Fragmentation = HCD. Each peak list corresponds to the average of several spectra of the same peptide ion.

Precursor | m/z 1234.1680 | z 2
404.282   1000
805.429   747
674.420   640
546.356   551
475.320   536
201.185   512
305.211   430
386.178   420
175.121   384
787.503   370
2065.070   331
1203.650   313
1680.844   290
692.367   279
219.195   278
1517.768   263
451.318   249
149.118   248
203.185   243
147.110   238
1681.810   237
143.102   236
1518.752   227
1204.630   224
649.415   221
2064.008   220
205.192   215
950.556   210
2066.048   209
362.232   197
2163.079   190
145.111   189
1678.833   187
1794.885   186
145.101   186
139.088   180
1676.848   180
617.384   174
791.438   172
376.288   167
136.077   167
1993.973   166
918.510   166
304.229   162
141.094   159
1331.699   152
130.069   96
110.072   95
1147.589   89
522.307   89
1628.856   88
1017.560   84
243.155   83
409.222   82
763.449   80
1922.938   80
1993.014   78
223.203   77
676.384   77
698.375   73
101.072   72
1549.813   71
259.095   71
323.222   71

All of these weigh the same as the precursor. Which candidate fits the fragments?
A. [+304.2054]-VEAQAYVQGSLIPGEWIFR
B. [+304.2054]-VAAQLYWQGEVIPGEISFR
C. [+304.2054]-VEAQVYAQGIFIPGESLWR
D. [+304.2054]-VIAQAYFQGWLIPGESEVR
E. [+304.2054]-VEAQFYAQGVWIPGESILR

Option B. Matched b and y ion counts: 4 for A, 19 for B, 3 for C, 8 for D and 4 for E.

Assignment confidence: confident
Ions assigned: 101.072 [Imm-Q]; 136.077 [Imm-Y]; 175.121 [y1]; 305.211 [tag ion]; 376.288 [a1]; 404.282 [b1]; 409.222 [y3]; 475.320 [b2]; 522.307 [y4]; 546.356 [b3]; 674.420 [b4]; 787.503 [b5]; 805.429 [y7]; 918.510 [y8]; 950.556 [b6]; 1017.560 [y9]; 1203.650 [y11]; 1331.699 [y12]; 1517.768 [y13]; 1518.752 [y13 isotope]; 1549.813 [b11]; 1680.844 [y14]; 1993.014 [y17]; 2064.008 [y18]